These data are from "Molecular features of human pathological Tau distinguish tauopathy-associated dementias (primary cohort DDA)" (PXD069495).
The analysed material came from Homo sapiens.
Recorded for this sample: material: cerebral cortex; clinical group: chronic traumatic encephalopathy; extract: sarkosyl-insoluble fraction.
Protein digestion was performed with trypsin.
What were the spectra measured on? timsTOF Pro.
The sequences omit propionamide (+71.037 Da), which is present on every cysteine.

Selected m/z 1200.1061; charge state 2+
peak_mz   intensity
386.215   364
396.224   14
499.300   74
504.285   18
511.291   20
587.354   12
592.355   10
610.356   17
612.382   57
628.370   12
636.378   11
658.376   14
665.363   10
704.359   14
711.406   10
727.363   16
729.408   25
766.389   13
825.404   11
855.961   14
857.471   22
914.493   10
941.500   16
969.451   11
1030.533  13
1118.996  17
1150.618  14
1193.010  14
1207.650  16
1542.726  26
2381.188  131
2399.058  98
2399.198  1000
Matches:
#1 QATLTLTQGPSCWDDVLIPNR: high
PTMs: only the fixed ones
Elemental formula: C104H167N29O34S
Error: +1.1 ppm
Intensity explained: 78%
Bond coverage: 8 of 20
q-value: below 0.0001
From protein: E3 ubiquitin-protein ligase parkin (PRKN, O60260)
Protein's organism: Homo sapiens
Precursor neutral mass: 2398.198 Da
Residues the ladder does not order: Q1-L6, P10-W13, D14-V16, P19-R21
Fragment matches: 2399.198 (precursor), 386.215 (y3), 499.300 (y4), 612.382 (y5), 1542.726 (y13), 729.408 (b7), 857.471 (b8), 610.356 (b6-H2O), 941.500 (y8), 396.224 (b4-H2O), 628.370 (b6), 711.406 (b7-H2O), 914.493 (b9)